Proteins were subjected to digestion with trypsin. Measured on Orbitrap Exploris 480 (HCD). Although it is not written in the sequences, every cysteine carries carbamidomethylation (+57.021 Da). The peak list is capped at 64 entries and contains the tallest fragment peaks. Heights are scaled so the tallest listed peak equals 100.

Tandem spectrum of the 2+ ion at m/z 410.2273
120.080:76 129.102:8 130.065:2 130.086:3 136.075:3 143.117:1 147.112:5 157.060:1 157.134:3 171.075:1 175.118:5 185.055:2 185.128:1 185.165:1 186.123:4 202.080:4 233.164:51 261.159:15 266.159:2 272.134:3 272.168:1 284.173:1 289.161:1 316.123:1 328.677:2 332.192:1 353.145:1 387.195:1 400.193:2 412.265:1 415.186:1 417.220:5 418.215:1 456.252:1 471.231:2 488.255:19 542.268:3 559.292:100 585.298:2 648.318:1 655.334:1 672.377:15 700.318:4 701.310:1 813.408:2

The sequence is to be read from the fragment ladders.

Taking the precursor at m/z 410.2273 with its charge of 2+, we get a neutral mass of 818.440 Da.

We read the y series from the C-terminus, starting from water plus a proton (19.018):
y1 175.118: +156.100 = R
y2 289.161: +114.043 = N
y3 417.220: +128.059 = Q
y4 488.255: +71.035 = A
y5 559.292: +71.037 = A
y6 672.377: +113.085 = L/I
Final y -> MH+: 147.07 = F

b ions in order from the N-terminus, measured from a proton (1.007):
b2 261.159: +260.152 = a gap (could be F + L/I, in either order)
b3 332.192: +71.033 = A

Sequence matched: FLAAQNR (theoretical mass 818.440 Da). These steps cannot tell L from I.

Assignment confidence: 99%
Peak annotations:
120.080 immonium F
157.134 internal-LA-CO
175.118 y1
185.128 internal-LA
233.164 a2
261.159 b2
272.134 y2-NH3
289.161 y2
332.192 b3
400.193 y3-NH3
417.220 y3
471.231 y4-NH3
488.255 y4
542.268 y5-NH3
559.292 y5
672.377 y6